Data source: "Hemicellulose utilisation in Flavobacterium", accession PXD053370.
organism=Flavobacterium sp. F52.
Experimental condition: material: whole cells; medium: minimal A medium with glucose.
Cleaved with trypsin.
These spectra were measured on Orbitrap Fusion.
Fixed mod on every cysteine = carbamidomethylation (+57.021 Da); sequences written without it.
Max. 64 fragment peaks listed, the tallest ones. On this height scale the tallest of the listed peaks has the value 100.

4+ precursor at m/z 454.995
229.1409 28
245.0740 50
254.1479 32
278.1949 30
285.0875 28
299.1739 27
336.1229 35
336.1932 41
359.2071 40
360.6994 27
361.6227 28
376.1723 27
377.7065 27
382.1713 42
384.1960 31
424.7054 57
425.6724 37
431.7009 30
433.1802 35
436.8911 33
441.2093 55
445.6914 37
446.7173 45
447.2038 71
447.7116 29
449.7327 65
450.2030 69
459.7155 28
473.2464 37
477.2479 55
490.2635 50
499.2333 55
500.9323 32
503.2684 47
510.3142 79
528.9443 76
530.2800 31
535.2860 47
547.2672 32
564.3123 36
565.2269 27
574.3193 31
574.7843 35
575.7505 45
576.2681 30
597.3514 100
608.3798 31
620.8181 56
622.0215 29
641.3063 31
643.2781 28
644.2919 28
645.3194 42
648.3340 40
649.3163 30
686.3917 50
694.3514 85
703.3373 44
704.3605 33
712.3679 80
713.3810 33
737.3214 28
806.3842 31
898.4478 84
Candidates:
1) SKTLFDKVWDSHVVR (99%)
Mods: none
Bonds covered: 7 of 14
Protein match: 3-isopropylmalate dehydratase large subunit (leuC, A0AAC9CYC9)
Observed mass: 1815.951 Da
Residues the ladder does not order: S1-T3, D6-V8, H12-R15
Fragment assignments:
y5^2+: 299.1739
y7-17^2+: 441.2093
y7^2+: 449.7327
y8-18^2+: 490.2635
y12^3+: 500.9323
y4: 510.3142
y5: 597.3514
y10^2+: 620.8181
b11-18^2+: 645.3194
y11^2+: 694.3514
y6: 712.3679
y7: 898.4478